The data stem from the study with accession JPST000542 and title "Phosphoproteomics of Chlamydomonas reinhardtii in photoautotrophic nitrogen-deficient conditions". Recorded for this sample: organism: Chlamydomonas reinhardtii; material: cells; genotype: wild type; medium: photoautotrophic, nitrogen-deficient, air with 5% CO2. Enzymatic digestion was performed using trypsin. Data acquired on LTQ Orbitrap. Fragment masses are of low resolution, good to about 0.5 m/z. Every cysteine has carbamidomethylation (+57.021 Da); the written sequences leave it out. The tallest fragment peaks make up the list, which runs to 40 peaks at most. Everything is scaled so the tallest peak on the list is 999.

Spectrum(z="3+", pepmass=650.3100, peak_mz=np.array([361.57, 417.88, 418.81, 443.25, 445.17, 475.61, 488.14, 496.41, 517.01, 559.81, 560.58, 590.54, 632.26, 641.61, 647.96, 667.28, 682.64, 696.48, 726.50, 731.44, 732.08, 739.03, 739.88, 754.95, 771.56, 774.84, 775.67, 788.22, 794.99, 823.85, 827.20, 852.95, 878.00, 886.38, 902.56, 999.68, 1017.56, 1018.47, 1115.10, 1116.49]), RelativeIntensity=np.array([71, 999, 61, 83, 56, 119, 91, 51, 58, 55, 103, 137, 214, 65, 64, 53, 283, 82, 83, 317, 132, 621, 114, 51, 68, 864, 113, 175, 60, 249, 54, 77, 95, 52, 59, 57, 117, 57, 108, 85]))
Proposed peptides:
* FGVALS[+79.9663]DDDDLPVPRPR | high, 99%
Modifications: phosphorylation on S6 | Monoisotopic mass: 1947.9092 Da | Precursor error: -0.5 ppm | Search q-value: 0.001 | Neutral mass: 1947.908 Da | Order not fixed by the main ion series: F1-A4, L11-R17
Ions assigned: y7++ = 417.88; b8++ = 443.25; y8++ = 475.61; b5 or y12+++ = 488.14; y10++ = 590.54; y11++ = 647.96; y12-H3PO4++ = 682.64; y12++ = 731.44; y13-H3PO4++ = 739.03; y14-H3PO4++ = 774.84; y13++ = 788.22; y14++ or y15-H3PO4++ = 823.85; b9-H3PO4 = 902.56; b10-H3PO4 = 1017.56; b10-H3PO4 iso1 = 1018.47